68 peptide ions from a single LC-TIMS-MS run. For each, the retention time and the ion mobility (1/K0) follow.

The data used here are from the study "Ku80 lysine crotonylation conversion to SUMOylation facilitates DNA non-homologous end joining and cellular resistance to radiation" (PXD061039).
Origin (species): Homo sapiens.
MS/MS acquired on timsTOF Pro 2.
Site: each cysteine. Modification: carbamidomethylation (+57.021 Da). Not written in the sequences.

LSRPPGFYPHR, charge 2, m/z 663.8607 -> 1/K0 0.947, RT 10.3 min
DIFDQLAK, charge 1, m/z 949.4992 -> 1/K0 1.227, RT 45.6 min
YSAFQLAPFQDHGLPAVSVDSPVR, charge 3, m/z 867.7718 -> 1/K0 0.985, RT 68.3 min
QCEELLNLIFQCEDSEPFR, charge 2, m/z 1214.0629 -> 1/K0 1.258, RT 81.7 min
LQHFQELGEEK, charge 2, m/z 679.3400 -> 1/K0 0.983, RT 12.0 min
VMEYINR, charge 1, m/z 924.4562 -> 1/K0 1.186, RT 12.9 min
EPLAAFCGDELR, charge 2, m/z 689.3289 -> 1/K0 0.995, RT 40.4 min
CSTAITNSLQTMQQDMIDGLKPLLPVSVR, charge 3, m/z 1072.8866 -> 1/K0 1.121, RT 84.7 min
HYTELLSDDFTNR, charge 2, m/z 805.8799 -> 1/K0 1.060, RT 33.0 min
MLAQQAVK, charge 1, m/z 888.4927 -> 1/K0 1.115, RT 7.0 min
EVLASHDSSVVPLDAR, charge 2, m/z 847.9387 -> 1/K0 1.105, RT 27.4 min
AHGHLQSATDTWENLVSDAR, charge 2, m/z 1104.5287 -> 1/K0 1.266, RT 37.6 min
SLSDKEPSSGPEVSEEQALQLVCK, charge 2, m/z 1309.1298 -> 1/K0 1.329, RT 45.5 min
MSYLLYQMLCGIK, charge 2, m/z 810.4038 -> 1/K0 1.094, RT 79.2 min
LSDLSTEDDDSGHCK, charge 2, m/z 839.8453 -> 1/K0 1.085, RT 6.7 min
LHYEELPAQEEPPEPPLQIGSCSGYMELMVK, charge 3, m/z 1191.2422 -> 1/K0 1.122, RT 72.0 min
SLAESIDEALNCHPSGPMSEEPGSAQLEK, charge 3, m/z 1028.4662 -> 1/K0 1.038, RT 56.8 min
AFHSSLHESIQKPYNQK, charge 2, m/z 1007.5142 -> 1/K0 1.208, RT 7.5 min
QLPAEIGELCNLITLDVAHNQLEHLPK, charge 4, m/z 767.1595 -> 1/K0 0.989, RT 80.1 min
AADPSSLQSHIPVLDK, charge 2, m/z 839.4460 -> 1/K0 1.096, RT 37.9 min
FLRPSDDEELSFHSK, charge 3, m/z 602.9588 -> 1/K0 0.915, RT 24.6 min
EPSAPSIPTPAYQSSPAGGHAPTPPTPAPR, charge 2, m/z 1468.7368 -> 1/K0 1.353, RT 37.4 min
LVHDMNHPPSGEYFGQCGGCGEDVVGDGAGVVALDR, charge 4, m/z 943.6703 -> 1/K0 0.956, RT 47.7 min
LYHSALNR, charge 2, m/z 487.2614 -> 1/K0 0.862, RT 5.0 min
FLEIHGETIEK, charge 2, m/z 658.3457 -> 1/K0 0.996, RT 24.9 min
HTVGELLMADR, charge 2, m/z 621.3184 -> 1/K0 0.941, RT 26.7 min
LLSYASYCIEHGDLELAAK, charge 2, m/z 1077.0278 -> 1/K0 1.332, RT 50.5 min
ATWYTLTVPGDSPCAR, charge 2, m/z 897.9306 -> 1/K0 1.137, RT 50.8 min
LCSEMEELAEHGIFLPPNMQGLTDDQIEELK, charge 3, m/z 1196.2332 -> 1/K0 1.149, RT 79.9 min
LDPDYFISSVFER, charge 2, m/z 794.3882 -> 1/K0 1.076, RT 79.6 min
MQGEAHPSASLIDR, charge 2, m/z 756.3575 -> 1/K0 1.050, RT 12.7 min
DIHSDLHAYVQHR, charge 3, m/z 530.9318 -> 1/K0 0.810, RT 11.9 min
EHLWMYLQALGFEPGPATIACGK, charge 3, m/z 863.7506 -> 1/K0 0.980, RT 79.1 min
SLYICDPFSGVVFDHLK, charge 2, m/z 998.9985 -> 1/K0 1.197, RT 76.1 min
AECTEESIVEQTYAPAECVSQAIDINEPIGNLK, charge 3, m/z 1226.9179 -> 1/K0 1.140, RT 77.0 min
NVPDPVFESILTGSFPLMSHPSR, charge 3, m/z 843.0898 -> 1/K0 0.961, RT 82.6 min
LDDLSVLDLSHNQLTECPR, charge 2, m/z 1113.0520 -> 1/K0 1.305, RT 56.3 min
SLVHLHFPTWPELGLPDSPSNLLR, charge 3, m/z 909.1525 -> 1/K0 1.031, RT 79.0 min
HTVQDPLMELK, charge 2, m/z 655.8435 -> 1/K0 0.986, RT 30.0 min
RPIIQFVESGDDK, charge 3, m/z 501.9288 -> 1/K0 0.772, RT 28.1 min
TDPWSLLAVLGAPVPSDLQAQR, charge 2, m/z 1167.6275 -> 1/K0 1.276, RT 87.6 min
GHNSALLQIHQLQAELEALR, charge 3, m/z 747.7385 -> 1/K0 0.941, RT 64.0 min
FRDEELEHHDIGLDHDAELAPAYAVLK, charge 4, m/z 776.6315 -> 1/K0 0.985, RT 47.9 min
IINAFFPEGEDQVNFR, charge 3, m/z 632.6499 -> 1/K0 0.874, RT 62.1 min
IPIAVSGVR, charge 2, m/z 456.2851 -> 1/K0 0.814, RT 24.1 min
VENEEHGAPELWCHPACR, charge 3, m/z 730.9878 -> 1/K0 0.949, RT 16.6 min
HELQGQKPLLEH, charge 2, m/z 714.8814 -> 1/K0 1.009, RT 7.2 min
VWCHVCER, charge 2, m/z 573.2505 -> 1/K0 0.910, RT 6.1 min
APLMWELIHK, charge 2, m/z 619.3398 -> 1/K0 0.941, RT 48.6 min
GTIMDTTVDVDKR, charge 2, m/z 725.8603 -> 1/K0 1.054, RT 20.9 min
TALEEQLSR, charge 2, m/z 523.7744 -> 1/K0 0.852, RT 13.9 min
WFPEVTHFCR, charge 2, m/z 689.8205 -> 1/K0 0.979, RT 38.9 min
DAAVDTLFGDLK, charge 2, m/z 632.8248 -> 1/K0 0.958, RT 62.7 min
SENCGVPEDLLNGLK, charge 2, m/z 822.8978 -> 1/K0 1.074, RT 53.3 min
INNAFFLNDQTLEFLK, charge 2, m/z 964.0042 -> 1/K0 1.186, RT 79.1 min
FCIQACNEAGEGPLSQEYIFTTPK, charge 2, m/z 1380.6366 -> 1/K0 1.346, RT 65.1 min
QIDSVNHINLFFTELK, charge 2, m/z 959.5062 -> 1/K0 1.181, RT 65.1 min
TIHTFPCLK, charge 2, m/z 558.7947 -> 1/K0 0.903, RT 19.0 min
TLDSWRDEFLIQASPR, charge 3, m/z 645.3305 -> 1/K0 0.894, RT 54.7 min
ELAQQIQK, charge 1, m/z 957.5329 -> 1/K0 1.123, RT 6.9 min
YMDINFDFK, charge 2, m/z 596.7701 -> 1/K0 0.927, RT 55.5 min
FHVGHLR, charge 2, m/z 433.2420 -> 1/K0 0.816, RT 5.0 min
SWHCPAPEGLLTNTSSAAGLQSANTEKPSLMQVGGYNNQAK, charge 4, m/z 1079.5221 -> 1/K0 1.220, RT 52.5 min
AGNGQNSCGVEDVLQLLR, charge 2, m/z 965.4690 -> 1/K0 1.152, RT 76.7 min
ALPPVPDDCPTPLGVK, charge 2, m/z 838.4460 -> 1/K0 1.084, RT 45.0 min
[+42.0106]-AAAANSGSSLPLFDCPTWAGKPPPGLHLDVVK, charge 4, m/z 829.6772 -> 1/K0 0.989, RT 76.4 min
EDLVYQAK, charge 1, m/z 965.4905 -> 1/K0 1.125, RT 11.3 min
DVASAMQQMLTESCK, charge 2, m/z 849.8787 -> 1/K0 1.089, RT 61.7 min